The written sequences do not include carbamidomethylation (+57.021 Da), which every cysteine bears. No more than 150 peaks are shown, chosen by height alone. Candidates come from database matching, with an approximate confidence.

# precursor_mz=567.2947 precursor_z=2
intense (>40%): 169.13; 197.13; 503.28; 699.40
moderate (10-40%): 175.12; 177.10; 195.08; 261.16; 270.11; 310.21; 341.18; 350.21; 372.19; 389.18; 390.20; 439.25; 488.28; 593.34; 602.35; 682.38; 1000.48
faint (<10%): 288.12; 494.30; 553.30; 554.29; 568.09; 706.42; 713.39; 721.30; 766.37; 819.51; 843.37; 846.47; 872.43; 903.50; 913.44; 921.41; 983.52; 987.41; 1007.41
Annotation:
261.16 → y(2)
390.20 → y(3)
503.28 → y(4)
602.35 → y(5)
699.40 → y(6)
350.21 → y(6)^2+
846.47 → y(7)
903.50 → y(8)
288.12 → b(3)
372.19 → y(3)-H2O
682.38 → y(6)-NH3
270.11 → b(3)-H2O
169.13 → int(PV-CO)
197.13 → int(PV)
310.21 → int(PVI)
439.25 → int(PVIE)
553.30 → int(PVIEN)
Best hit: ETGFPVIENK (high, 99%)
Formula: C51H80N12O17
Error: -1.4 ppm
Measured neutral mass: 1132.575 Da
Residues whose order the peaks leave open: E1-T2, N9-K10

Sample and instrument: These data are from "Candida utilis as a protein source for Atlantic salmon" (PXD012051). Sample source (organism): Salmo salar. Atlantic salmon were fed a fishmeal control diet or diets with soybean meal and/or Candida utilis yeast to study distal intestine responses and plasma proteome changes. Plasma from four fish per diet (fishmeal, soybean meal, soybean meal plus 200 g/kg C. utilis, fishmeal plus 200 g/kg C. utilis) was sampled after 30 days of feeding and analysed by label-free proteomics. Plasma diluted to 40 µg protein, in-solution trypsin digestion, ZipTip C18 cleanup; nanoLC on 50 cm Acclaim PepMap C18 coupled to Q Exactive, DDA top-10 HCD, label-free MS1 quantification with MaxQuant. Recorded for this sample: material: blood plasma. The protease used was trypsin. Instrument for these spectra: Q Exactive.